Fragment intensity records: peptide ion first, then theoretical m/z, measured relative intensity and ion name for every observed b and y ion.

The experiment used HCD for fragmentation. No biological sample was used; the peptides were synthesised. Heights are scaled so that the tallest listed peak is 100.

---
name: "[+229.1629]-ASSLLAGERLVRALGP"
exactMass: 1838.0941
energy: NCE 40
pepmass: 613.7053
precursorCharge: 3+
mz: [116.071, 173.092, 286.176, 301.207, 388.239, 441.288, 475.271, 505.809, 513.314, 534.320, 557.825, 569.838, 588.355, 612.383, 614.367, 626.380, 663.901, 682.922, 701.440, 725.467, 741.951, 769.954, 772.477, 829.498, 881.568, 958.541]
h: [25, 47, 2, 8, 4, 11, 22, 1, 6, 1, 6, 2, 44, 8, 100, 3, 4, 2, 19, 11, 1, 17, 7, 4, 1, 3]
ann: ["y1", "y2", "y3", "b1", "b2", "y8 2+", "b3", "y9 2+", "y5", "y10 2+", "b9 2+", "y11 2+", "b4", "y6", "b10 2+", "y12 2+", "b11 2+", "y13 2+", "b5", "y7", "b12 2+", "y15 2+", "b6", "b7", "y8", "b8"]

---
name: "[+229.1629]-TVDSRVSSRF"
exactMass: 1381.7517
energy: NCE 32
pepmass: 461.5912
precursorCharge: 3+
mz: [166.086, 331.218, 394.727, 419.730, 430.286, 496.251, 531.293, 545.313, 595.320, 632.345]
h: [1, 2, 2, 100, 3, 6, 1, 62, 7, 1]
ann: ["y1", "b1", "b5 2+", "y7 2+", "b2", "y4", "b8 2+", "b3", "y5", "b4"]

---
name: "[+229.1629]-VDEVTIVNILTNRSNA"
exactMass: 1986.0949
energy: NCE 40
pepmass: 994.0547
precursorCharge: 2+
mz: [204.098, 291.130, 329.239, 444.266, 447.231, 561.274, 573.308, 662.322, 672.377, 772.426, 773.424, 775.406, 848.993, 886.508, 888.490, 949.531, 985.577, 1002.533, 1099.620, 1101.601, 1212.704, 1214.685, 1315.733, 1325.788, 1414.801, 1543.844, 1658.871]
h: [2, 2, 35, 100, 8, 8, 72, 9, 34, 2, 47, 9, 3, 32, 6, 2, 23, 10, 20, 13, 6, 7, 12, 1, 7, 12, 6]
ann: ["y2", "y3", "b1", "b2", "y4", "y5", "b3", "y6", "b4", "y14 2+", "b5", "y7", "b13 2+", "b6", "y8", "b15 2+", "b7", "y9", "b8", "y10", "b9", "y11", "y12", "b10", "y13", "y14", "y15"]

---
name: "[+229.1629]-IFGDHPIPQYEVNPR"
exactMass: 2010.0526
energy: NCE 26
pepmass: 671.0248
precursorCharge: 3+
mz: [272.172, 343.254, 386.215, 400.219, 448.745, 485.283, 501.754, 505.287, 606.822, 614.326, 617.843, 662.371, 675.352, 763.896, 777.389, 799.430, 870.451, 896.483, 905.448, 1002.500, 1009.567, 1115.584, 1212.637]
h: [2, 1, 7, 46, 23, 3, 55, 91, 8, 2, 3, 17, 2, 1, 8, 32, 1, 1, 3, 100, 11, 2, 4]
ann: ["y2", "b1", "y3", "b5 2+", "b6 2+", "y4", "y8 2+", "b7 2+", "y10 2+", "y5", "b9 2+", "b4", "y11 2+", "b11 2+", "y6", "b5", "b13 2+", "b6", "y7", "y8", "b7", "y9", "y10"]

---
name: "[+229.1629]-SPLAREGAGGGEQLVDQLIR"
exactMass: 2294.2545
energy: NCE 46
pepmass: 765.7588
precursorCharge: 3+
mz: [175.119, 288.203, 317.202, 377.742, 401.287, 414.255, 428.766, 442.264, 470.774, 492.795, 506.293, 527.339, 529.346, 534.804, 563.314, 591.825, 598.376, 642.849, 644.373, 656.346, 678.367, 706.878, 720.376, 743.441, 776.918, 856.525, 883.965, 884.969, 984.584, 1284.691, 1311.685, 1355.728, 1412.749, 1541.792]
h: [100, 15, 63, 7, 9, 3, 2, 4, 3, 2, 1, 37, 89, 4, 7, 12, 17, 16, 14, 27, 1, 22, 28, 9, 5, 7, 4, 5, 3, 6, 2, 1, 4, 1]
ann: ["y1", "y2", "b1", "b5 2+", "y3", "b2", "y7 2+", "b6 2+", "b7 2+", "y8 2+", "b8 2+", "b3", "y4", "b9 2+", "b10 2+", "b11 2+", "b4", "y12 2+", "y5", "b12 2+", "y13 2+", "y14 2+", "b13 2+", "y6", "b14 2+", "y7", "b16 2+", "y17 2+", "y8", "y12", "b12", "y13", "y14", "y15"]

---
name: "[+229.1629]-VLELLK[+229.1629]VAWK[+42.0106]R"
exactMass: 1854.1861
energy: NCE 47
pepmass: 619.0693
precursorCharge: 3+
mz: [175.119, 329.239, 345.224, 442.323, 529.837, 531.304, 571.365, 577.899, 586.379, 602.341, 627.433, 642.921, 662.952, 684.449, 701.409, 707.443, 763.985, 797.533, 1058.667, 1171.751]
h: [100, 88, 16, 35, 6, 13, 91, 68, 9, 33, 40, 12, 19, 49, 30, 9, 22, 26, 9, 12]
ann: ["y1", "b1", "y2", "b2", "y6 2+", "y3", "b3", "b6 2+", "y7 2+", "y4", "b7 2+", "y8 2+", "b8 2+", "b4", "y5", "y9 2+", "y10 2+", "b5", "y6", "y7"]